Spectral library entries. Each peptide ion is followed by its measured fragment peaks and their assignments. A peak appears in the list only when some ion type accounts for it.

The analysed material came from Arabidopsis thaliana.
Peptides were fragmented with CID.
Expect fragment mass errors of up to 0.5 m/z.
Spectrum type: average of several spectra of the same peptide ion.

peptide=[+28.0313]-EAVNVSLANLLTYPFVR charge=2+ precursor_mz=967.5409
518.30	100	y4
519.29	22	y4 iso1
681.42	53	y5
682.47	16	y5 iso1
782.48	39	y6
783.48	13	y6 iso1
895.59	31	y7
896.60	12	y7 iso1
1008.61	8	y8
1021.47	17	b10-H2O
1039.42	17	b10
1105.58	8	y9-NH3
1122.72	23	y9
1123.72	15	y9 iso1
1152.63	23	b11
1193.78	10	y10
1194.87	9	y10 iso1
1235.77	8	b12-H2O
1236.67	9	b12-NH3
1253.70	25	b12
1254.73	13	b12 iso1
1398.82	21	b13-H2O
1416.76	54	b13
1417.72	36	b13 iso1
1759.90	11	b16
1760.99	10	b16 iso1
Conf.: 99%